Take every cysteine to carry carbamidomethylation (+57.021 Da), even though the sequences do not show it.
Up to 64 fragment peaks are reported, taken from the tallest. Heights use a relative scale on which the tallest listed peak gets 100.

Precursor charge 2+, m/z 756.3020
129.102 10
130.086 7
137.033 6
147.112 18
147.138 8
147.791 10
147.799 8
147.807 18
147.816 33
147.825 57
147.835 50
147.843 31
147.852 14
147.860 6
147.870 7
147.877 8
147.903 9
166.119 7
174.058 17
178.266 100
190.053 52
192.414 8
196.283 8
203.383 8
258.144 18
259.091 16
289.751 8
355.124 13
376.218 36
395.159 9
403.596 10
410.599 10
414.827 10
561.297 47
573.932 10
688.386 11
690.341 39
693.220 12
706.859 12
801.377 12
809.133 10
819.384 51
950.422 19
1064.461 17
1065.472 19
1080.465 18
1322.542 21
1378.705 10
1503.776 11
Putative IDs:
1. (ac)-M(ox)EENMEEGQTQK	near certain, 99%
Matched intensity: 40%
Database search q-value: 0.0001
Neutral mass: 1510.589 Da
Annotated peaks:
129.102 10 y1-H2O+
130.086 7 y1-NH3+
137.033 6 unknown
147.112 18 y1+
147.138 8 unknown
147.791 10 unknown
147.799 8 unknown
147.807 18 unknown
147.816 33 unknown
147.825 57 unknown
147.835 50 unknown
147.843 31 unknown
147.852 14 unknown
147.860 6 unknown
147.870 7 unknown
147.877 8 unknown
147.903 9 unknown
166.119 7 unknown
174.058 17 unknown
178.266 100 unknown
190.053 52 b1+
192.414 8 unknown
196.283 8 unknown
203.383 8 unknown
258.144 18 y2-NH3+
259.091 16 unknown
289.751 8 unknown
355.124 13 unknown
376.218 36 y3+
395.159 9 unknown
403.596 10 unknown
410.599 10 unknown
414.827 10 unknown
561.297 47 y5+
573.932 10 unknown
688.386 11 unknown
690.341 39 y6+
693.220 12 b5+
706.859 12 unknown
801.377 12 y7-H2O+
809.133 10 unknown
819.384 51 y7+
950.422 19 y8+
1064.461 17 y9+
1065.472 19 y9+ 13C
1080.465 18 unknown
1322.542 21 y11+
1378.705 10 unknown
1503.776 11 unknown

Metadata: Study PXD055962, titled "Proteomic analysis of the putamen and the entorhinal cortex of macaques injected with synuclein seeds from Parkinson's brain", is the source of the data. Putamen and entorhinal cortex patches lysed in RIPA; 5 µg protein short SDS-PAGE, in-gel trypsin digestion, peptide extraction; label-free LC-MS/MS on Orbitrap Fusion Lumos. Sample conditions: organism: Papio (baboon). Protease: trypsin. Fragmentation by HCD; spectra measured on Orbitrap Fusion Lumos.